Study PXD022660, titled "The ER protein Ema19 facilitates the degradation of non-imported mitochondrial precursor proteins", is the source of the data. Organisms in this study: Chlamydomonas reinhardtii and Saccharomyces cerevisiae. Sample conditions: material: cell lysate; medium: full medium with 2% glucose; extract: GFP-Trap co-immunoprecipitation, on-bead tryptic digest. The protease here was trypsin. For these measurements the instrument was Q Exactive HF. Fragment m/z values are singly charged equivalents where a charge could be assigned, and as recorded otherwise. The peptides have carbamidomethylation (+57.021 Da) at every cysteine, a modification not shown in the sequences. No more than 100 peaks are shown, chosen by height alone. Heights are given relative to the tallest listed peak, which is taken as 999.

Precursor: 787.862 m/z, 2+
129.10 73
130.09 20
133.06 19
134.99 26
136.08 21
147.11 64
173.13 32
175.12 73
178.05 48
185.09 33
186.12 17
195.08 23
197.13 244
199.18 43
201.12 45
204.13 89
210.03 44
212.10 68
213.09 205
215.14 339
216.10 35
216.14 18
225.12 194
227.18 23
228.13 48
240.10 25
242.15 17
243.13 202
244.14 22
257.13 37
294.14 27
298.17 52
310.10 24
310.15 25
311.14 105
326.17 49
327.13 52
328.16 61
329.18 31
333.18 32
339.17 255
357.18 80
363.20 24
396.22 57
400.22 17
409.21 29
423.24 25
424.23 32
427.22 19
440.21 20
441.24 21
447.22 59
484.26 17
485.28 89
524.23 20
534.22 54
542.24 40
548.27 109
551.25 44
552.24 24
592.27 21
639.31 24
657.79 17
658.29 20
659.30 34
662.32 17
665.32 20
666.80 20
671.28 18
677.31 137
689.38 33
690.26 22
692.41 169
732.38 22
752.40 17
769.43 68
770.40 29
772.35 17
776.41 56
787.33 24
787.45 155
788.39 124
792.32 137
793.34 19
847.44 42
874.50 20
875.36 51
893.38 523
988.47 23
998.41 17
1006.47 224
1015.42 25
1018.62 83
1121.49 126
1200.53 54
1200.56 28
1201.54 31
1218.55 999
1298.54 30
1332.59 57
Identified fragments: 147.11 = y1+, 204.13 = y2+, 333.18 = y3+, 447.22 = y4+, 548.27 = y5+, 677.31 = y6+, 893.38 = y8+, 1006.47 = y9+, 1121.49 = y10+, 1218.55 = y11+, 1332.59 = y12+, 666.80 = y12++, 243.13 = b2+, 357.18 = b3+, 129.10 = y1-H2O+, 130.09 = y1-NH3+, 186.12 = y2-H2O+, 659.30 = y6-H2O+, 1200.53 = y11-H2O+, 657.79 = y12-H2O++, 658.29 = y12-NH3++, 225.12 = b2-H2O+, 339.17 = b3-H2O+, 551.25 = b5-H2O+, 552.24 = b5-NH3+, 665.32 = b6-NH3+, 215.14 = a2+, 329.18 = a3+, 185.09 = int. PD-CO, 212.10 = int. NP, 213.09 = int. PD, 216.10 = int. TN, 228.13 = int. LN, 326.17 = int. PDI, 327.13 = int. NPD, 427.22 = int. PDIT, 440.21 = int. LNPD, 542.24 = int. PDITD, 671.28 = int. PDITDE, 216.14 = a2+ iso1, 244.14 = b2+ iso1, 1201.54 = y11-H2O+ iso1
Likeliest peptide: ELNPDITDETNEGK
Probability: 99%
Modified residues: none | Chemical formula: C64H103N17O29 | Bonds covered: 11 of 13 | From protein: Eukaryotic initiation factor 4F subunit p150 (TIF4631, P39935) | Species: Saccharomyces cerevisiae | Neutral mass: 1573.709 Da | Order not fixed by the main ion series: E1-L2, T7-D8